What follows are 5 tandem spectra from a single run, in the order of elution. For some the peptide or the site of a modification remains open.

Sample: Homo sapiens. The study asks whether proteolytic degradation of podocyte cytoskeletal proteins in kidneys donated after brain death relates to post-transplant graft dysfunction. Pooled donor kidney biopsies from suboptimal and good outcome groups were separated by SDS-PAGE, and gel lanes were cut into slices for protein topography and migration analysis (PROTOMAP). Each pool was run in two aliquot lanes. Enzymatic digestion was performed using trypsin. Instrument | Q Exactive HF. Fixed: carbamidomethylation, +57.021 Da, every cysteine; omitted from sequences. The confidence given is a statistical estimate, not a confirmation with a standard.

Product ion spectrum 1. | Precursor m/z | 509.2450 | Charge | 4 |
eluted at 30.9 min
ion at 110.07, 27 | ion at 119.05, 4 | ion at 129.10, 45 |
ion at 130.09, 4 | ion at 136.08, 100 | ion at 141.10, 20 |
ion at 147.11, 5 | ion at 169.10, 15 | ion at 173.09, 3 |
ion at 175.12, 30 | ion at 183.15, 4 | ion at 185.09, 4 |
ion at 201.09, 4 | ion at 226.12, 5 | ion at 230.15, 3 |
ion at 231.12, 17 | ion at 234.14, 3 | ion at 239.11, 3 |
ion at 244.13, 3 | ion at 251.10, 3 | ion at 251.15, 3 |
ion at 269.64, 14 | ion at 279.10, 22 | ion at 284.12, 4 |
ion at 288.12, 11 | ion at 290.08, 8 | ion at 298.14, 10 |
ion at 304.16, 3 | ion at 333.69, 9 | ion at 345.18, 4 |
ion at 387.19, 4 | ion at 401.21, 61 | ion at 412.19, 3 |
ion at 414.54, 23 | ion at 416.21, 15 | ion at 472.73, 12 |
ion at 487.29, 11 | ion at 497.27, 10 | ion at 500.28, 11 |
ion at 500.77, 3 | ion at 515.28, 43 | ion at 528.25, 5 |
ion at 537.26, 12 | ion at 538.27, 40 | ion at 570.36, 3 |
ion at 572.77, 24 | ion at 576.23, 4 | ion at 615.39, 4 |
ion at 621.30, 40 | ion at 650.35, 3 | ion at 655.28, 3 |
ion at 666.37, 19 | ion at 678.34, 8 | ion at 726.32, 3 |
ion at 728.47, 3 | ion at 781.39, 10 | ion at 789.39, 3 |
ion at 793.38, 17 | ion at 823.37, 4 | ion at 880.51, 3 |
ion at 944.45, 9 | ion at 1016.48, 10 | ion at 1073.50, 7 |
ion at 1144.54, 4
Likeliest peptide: KTDAVYDPAEYDKHPER
Certainty: 0.99
Theoretical neutral mass: 2032.9490 Da
Stretches of unproven order: K1-T2
Fragment assignments:
110.07: H immonium
136.08: Y immonium
141.10: int(PA-CO)
169.10: int(PA)
173.09: b3 2+
175.12: y1
201.09: int(AE)
230.15: b2
244.13: int(DK)
251.10: int(YD-CO)
269.64: y4 2+
279.10: int(YD)
284.12: int(DPA)
288.12: int(TDA)
298.14: int(PAE)
304.16: y2
333.69: y5 2+
345.18: b3
387.19: int(TDAV)
401.21: y3
414.54: y10 3+
416.21: b4
472.73: y7 2+
487.29: a5
497.27: b5-H2O
515.28: b5
528.25: y8-H2O 2+
537.26: y8 2+
538.27: y4
572.77: y9 2+
576.23: int(PAEYD)
621.30: y10 2+
650.35: a6
666.37: y5
678.34: b6
781.39: y6
793.38: b7
944.45: y7
1073.50: y8
1144.54: y9

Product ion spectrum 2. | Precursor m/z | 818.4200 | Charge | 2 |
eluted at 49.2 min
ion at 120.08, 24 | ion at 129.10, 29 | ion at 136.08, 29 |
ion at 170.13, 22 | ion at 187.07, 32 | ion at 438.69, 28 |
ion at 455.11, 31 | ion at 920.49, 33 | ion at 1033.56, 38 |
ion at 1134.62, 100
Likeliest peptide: DADSITLFDVQQKR
Certainty: 0.90
Theoretical neutral mass: 1634.8264 Da
Stretches of unproven order: D1-A2, D3-I5, F8-R14
Fragment assignments:
120.08: F immonium
187.07: b2
920.49: y7
1033.56: y8
1134.62: y9

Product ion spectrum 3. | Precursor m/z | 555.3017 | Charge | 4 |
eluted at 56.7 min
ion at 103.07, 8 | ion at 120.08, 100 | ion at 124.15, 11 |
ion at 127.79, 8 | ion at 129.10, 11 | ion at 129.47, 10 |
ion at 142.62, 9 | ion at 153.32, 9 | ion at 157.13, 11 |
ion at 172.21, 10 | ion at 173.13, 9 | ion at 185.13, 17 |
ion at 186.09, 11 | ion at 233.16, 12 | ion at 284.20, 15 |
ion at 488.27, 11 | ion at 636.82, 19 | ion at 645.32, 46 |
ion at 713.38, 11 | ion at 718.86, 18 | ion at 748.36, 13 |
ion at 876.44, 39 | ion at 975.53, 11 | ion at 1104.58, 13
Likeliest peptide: IAVIGQSLFGQEVYCHLRK
Certainty: 0.90
Theoretical neutral mass: 2217.1728 Da
Stretches of unproven order: I1-A2, I4-L8, G10-E12, C15-K19
Fragment assignments:
120.08: F immonium
129.10: y1-H2O
157.13: a2
185.13: b2
186.09: int(GQ)
284.20: b3
488.27: y7 2+
636.82: y10-NH3 2+
645.32: y10 2+
713.38: y5
718.86: y11 2+
876.44: y6
975.53: y7

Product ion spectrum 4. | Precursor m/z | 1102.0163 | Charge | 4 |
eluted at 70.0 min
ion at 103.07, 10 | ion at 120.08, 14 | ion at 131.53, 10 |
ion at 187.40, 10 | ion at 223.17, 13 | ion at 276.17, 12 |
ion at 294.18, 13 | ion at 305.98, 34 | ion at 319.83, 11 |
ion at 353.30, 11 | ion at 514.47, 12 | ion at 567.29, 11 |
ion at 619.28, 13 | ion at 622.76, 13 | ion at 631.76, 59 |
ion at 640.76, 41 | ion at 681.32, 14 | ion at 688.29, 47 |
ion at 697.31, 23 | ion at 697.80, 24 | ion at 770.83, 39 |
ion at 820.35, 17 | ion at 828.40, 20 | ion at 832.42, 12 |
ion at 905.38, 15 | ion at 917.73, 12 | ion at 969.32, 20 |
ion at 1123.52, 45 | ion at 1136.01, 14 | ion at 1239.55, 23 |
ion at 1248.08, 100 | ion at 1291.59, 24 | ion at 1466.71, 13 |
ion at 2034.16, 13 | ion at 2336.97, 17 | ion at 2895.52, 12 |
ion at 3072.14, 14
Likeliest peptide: SSECM(+15.99)KDDPITLFVALSPQGTAQGELFLDDGHTFNYQTR
Certainty: 0.90
Theoretical neutral mass: 4404.0315 Da
Stretches of unproven order: S1-D8, P9-T11, V14-L16, P18-G24, E25-D30, G31-T33, Y36-Q37, T38-R39
Fragment assignments:
120.08: F immonium
276.17: y2
567.29: y4
619.28: y15 3+
631.76: b11-H2O 2+
640.76: b11 2+
681.32: y5
688.29: b12-H2O 2+
697.31: b12 2+
770.83: b13 2+
828.40: y6
969.32: b8
1123.52: y9
1239.55: y22-NH3 2+
1248.08: y22 2+
1291.59: y23 2+

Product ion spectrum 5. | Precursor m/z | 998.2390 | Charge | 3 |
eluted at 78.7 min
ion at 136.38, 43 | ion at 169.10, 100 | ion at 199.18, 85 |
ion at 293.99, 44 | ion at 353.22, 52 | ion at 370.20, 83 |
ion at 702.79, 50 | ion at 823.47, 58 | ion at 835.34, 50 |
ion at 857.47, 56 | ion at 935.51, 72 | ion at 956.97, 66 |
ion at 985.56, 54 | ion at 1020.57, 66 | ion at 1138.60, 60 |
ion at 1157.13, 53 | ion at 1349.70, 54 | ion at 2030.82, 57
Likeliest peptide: IIPAIATTTAAVVGLVCLELYKVVQGHR
Certainty: 0.60
Not ruled out: anything else (0.40)
Fragment assignments:
199.18: a2
353.22: int(PAIA)
857.47: y14 2+
935.51: y16 2+
1020.57: y18 2+
1157.13: y21 2+